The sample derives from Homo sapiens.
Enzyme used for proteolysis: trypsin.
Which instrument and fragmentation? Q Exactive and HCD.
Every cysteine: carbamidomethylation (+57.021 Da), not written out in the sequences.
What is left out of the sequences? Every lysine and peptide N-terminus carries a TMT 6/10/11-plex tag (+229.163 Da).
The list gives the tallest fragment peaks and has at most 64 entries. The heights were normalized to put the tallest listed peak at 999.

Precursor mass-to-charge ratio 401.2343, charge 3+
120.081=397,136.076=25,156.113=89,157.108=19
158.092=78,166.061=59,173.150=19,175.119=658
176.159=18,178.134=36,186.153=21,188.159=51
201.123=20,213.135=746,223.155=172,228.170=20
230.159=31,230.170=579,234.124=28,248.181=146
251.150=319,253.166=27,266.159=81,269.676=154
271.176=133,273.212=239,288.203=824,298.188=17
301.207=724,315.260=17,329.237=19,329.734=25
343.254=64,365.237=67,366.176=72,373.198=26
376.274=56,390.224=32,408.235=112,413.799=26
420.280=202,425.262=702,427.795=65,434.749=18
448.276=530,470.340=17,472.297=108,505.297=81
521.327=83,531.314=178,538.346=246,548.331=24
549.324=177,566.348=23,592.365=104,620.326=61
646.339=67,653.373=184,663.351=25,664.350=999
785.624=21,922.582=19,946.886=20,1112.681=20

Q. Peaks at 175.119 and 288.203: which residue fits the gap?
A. Difference 113.084, in line with leucine or isoleucine (L/I) (residue mass 113.084).

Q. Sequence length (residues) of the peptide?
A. Its length is 8 residues.

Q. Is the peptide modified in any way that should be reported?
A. No, nothing to report.

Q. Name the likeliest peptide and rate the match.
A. AFTDLHLR
Confidence: 99%
Close rivals: none close

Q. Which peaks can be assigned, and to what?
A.
| m/z | ion |
|---|---|
| 120.08 | immonium F |
| 157.11 | y1-H2O |
| 158.09 | y1-NH3 |
| 175.12 | y1 |
| 213.14 | y3++ |
| 223.16 | int(LH-CO) |
| 230.17 | tag ion |
| 251.15 | int(LH) |
| 269.68 | y4++ |
| 271.18 | y2-NH3 |
| 273.21 | a1 |
| 288.20 | y2 |
| 301.21 | b1 |
| 366.18 | int(DLH) |
| 408.24 | y3-NH3 |
| 420.28 | a2 |
| 425.26 | y3 |
| 448.28 | b2 |
| 521.33 | a3 |
| 531.31 | b3-H2O |
| 538.35 | y4 |
| 549.32 | b3 |
| 646.34 | b4-H2O |
| 653.37 | y5 |
| 664.35 | b4 |

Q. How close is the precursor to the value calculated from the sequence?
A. Using the theoretical m/z of 401.2345, one obtains an error of -0.6 ppm.

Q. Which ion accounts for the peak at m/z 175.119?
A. m/z: 175.119 | Ion: y1 | Description: the last residue (R), charge 1+